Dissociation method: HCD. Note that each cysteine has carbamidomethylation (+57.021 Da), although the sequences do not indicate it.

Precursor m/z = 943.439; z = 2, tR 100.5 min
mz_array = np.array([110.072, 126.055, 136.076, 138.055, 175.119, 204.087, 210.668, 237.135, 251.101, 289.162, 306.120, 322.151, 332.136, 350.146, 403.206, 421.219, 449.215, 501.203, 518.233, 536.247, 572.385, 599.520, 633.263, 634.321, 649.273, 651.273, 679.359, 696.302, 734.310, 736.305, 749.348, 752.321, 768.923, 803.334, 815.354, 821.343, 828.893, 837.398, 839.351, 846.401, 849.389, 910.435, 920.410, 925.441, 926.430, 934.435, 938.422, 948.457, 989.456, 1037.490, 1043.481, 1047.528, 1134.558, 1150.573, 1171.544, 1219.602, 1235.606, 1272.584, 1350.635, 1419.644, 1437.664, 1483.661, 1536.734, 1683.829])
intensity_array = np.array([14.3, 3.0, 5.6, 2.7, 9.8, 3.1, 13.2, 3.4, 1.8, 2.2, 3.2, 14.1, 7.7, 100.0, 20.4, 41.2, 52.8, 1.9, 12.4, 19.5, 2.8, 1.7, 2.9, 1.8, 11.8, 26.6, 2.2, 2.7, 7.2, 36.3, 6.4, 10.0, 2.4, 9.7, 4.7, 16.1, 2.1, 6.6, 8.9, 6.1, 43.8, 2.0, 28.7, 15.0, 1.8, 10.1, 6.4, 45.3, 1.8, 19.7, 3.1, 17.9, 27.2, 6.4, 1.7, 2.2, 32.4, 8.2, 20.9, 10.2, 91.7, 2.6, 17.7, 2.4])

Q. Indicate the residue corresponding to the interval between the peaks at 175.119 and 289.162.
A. The match is asparagine (N): gap 114.043, residue mass 114.043.

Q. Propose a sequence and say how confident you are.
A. (pyro)-QTHVSDTSVVLSMDNNR
Conf.: secure, 99%

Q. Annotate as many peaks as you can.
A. 175.119 = y1 +R, 289.162 = y2 +N, 403.206 = y3 +N, 518.233 = y4 +D, 649.273 = y5 +M, 736.305 = y6 +S, 849.389 = y7 +L, 948.457 = y8 +V, 1047.528 = y9 +V, 1134.558 = y10 +S, 1235.606 = y11 +T, 1350.635 = y12 +D, 1437.664 = y13 +S, 1536.734 = y14 +V, 837.398 = y15++ +H, 350.146 = b3 +(pyro)-QTH, 449.215 = b4 +V, 536.247 = b5 +S, 651.273 = b6 +D, 752.321 = b7 +T, 839.351 = b8 +S, 938.422 = b9 +V, 1037.490 = b10 +V, 1150.573 = b11 +L, 501.203 = y4-NH3, 1419.644 = y13-H2O, 828.893 = y15-NH3++, 332.136 = b3-H2O, 633.263 = b6-H2O, 734.310 = b7-H2O, 821.343 = b8-H2O, 920.410 = b9-H2O, 1219.602 = b12-H2O, 322.151 = a3, 421.219 = a4, 934.435 = p-H2O++, 237.135 = int(HV), 110.072 = imm. H

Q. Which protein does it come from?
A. Keratin, type II cytoskeletal 5 (KRT5, P13647), residues 315 to 331 (shared; other genes: 1).

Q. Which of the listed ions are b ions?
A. b3, b4, b5, b6, b7, b8, b9, b10 and b11.